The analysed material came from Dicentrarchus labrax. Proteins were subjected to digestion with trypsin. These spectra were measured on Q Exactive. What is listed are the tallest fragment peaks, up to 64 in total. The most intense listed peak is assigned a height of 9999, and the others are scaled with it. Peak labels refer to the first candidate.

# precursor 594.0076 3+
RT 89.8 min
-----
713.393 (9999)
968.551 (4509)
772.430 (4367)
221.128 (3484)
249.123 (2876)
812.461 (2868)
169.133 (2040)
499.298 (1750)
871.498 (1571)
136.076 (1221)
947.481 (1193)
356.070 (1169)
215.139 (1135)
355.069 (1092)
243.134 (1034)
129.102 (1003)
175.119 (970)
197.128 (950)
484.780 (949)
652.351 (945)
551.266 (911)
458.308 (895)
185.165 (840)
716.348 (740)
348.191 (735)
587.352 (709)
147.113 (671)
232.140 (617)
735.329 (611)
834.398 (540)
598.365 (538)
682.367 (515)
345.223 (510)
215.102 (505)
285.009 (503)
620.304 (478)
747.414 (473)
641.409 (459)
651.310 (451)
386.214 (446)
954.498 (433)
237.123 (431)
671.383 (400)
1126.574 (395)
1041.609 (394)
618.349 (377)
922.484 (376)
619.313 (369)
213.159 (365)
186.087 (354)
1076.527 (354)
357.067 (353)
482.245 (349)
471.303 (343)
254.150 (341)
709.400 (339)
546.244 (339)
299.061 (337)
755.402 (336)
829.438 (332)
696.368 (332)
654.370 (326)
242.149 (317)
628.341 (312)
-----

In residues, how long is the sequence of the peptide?
The peptide has 17 residues.

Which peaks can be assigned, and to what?
y1 +R (175.119); y2 +G (232.140); y3 +L (345.223); y4 +L (458.308); y5 +E (587.352); y7 +GQ (772.430); y8 +V (871.498); y9 +P (968.551); y9^2+ (484.780); b4 (386.214); b5 +I (499.298); b6 +V (598.365); b7 +D (713.393); b8 +V (812.461); y7-17 (755.402); b7-17 (696.368); b7-18^2+ (348.191); b14-18^2+ (709.400); a5 (471.303); internal-VP-28 (169.133); internal-IV-28 (185.165); internal-GQ (186.087); internal-VP (197.128); internal-IV (213.159); internal-VD (215.102); internal-EL-28 (215.139); internal-GAI (242.149); internal-EL (243.134); internal-PVG (254.150)

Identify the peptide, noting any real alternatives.
1. RTGAIVDVPVGQELLGR | confident

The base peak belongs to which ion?
At m/z 713.393: b7, corresponding to the first 7 residues (RTGAIVD), charge 1+.

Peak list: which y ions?
y1, y2, y3, y4, y5, y7, y8 and y9.

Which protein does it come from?
ATP synthase subunit alpha (atp5fa1, A0A8C4ECD8), residues 137 to 153.

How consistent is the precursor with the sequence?
A theoretical m/z of 594.0074 puts the error at +0.4 ppm.